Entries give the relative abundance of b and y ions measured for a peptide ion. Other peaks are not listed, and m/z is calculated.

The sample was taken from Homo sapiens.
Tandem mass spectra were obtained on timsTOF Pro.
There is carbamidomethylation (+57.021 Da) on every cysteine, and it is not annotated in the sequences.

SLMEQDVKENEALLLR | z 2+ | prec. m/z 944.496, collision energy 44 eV
1. 1687.868 | 17.1 = y14+
2. 1299.727 | 31.7 = y11+
3. 1184.700 | 72.0 = y10+
4. 1174.541 | 12.2 = b10+
5. 1085.631 | 25.6 = y9+
6. 1060.498 | 50.0 = b9+
7. 957.536 | 63.4 = y8+
8. 828.494 | 58.5 = y7+
9. 803.360 | 12.2 = b7+
10. 714.451 | 47.6 = y6+
11. 704.292 | 95.1 = b6+
12. 589.265 | 56.1 = b5+
13. 585.408 | 29.3 = y5+
14. 514.371 | 47.6 = y4+
15. 461.206 | 100.0 = b4+
16. 401.287 | 18.3 = y3+
17. 332.164 | 28.1 = b3+
18. 288.203 | 14.6 = y2+

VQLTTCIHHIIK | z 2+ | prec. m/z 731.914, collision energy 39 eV
1. 1316.714 | 23.2 = b11+
2. 1235.693 | 23.7 = y10+
3. 1203.630 | 20.9 = b10+
4. 1122.609 | 22.6 = y9+
5. 1090.546 | 5.6 = b9+
6. 1021.561 | 37.3 = y8+
7. 953.487 | 18.6 = b8+
8. 920.513 | 35.0 = y7+
9. 816.428 | 41.2 = b7+
10. 760.483 | 25.4 = y6+
11. 703.344 | 26.0 = b6+
12. 647.399 | 66.7 = y5+
13. 543.314 | 6.2 = b5+
14. 510.340 | 100.0 = y4+
15. 442.266 | 37.3 = b4+
16. 373.281 | 34.5 = y3+
17. 341.218 | 49.1 = b3+
18. 260.197 | 23.2 = y2+
19. 228.134 | 88.1 = b2+

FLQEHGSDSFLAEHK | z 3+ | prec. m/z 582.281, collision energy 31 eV
1. 1356.618 | 15.4 = y12+
2. 1148.501 | 18.6 = b10+
3. 1090.516 | 14.0 = y10+
4. 1033.495 | 14.3 = y9+
5. 1001.432 | 23.3 = b9+
6. 946.463 | 22.9 = y8+
7. 914.400 | 39.1 = b8+
8. 831.436 | 3.6 = y7+
9. 799.865 | 15.4 = b14++
10. 799.384 | 75.6 = y14++
11. 799.373 | 57.3 = b7+
12. 744.404 | 20.1 = y6+
13. 742.842 | 44.8 = y13++
14. 712.341 | 9.3 = b6+
15. 678.813 | 25.1 = y12++
16. 655.320 | 23.7 = b5+
17. 631.296 | 5.4 = b11++
18. 614.291 | 22.9 = y11++
19. 597.336 | 100.0 = y5+
20. 574.754 | 21.1 = b10++
21. 545.762 | 25.1 = y10++
22. 518.261 | 15.8 = b4+
23. 501.220 | 66.0 = b9++
24. 484.251 | 83.5 = y4+
25. 457.704 | 14.7 = b8++
26. 416.222 | 20.1 = y7++
27. 413.214 | 43.0 = y3+
28. 389.218 | 13.3 = b3+
29. 356.674 | 26.2 = b6++
30. 284.172 | 60.9 = y2+
31. 261.160 | 34.8 = b2+

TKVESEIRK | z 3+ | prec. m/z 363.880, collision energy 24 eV
1. 761.415 | 28.8 = y6+
2. 632.373 | 80.0 = y5+
3. 545.341 | 56.2 = y4+
4. 494.793 | 100.0 = y8++
5. 458.261 | 53.8 = b4+
6. 416.298 | 90.0 = y3+
7. 303.214 | 43.8 = y2+

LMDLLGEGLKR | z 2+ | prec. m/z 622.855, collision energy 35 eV
1. 1131.619 | 3.1 = y10+
2. 1000.579 | 23.9 = y9+
3. 885.552 | 19.3 = y8+
4. 829.412 | 3.0 = b8+
5. 772.468 | 67.2 = y7+
6. 772.391 | 5.0 = b7+
7. 659.383 | 100.0 = y6+
8. 643.348 | 3.7 = b6+
9. 602.362 | 14.0 = y5+
10. 586.327 | 2.9 = b5+
11. 473.319 | 19.6 = y4+
12. 473.243 | 11.6 = b4+
13. 416.298 | 9.7 = y3+
14. 360.159 | 48.3 = b3+
15. 303.214 | 5.7 = y2+
16. 245.132 | 7.8 = b2+

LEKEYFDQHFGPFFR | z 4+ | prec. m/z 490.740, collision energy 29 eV
1. 1150.543 | 15.2 = y9+
2. 1035.516 | 25.5 = y8+
3. 907.457 | 44.8 = y7+
4. 810.403 | 6.9 = b6+
5. 795.362 | 24.8 = y12++
6. 770.398 | 63.4 = y6+
7. 730.841 | 30.3 = y11++
8. 663.335 | 35.2 = b5+
9. 649.309 | 20.7 = y10++
10. 623.330 | 100.0 = y5+
11. 575.775 | 6.9 = y9++
12. 566.309 | 77.2 = y4+
13. 500.271 | 37.2 = b4+
14. 469.256 | 43.5 = y3+
15. 454.232 | 51.0 = y7++
16. 371.229 | 25.5 = b3+
17. 322.187 | 29.7 = y2+
18. 243.134 | 44.8 = b2+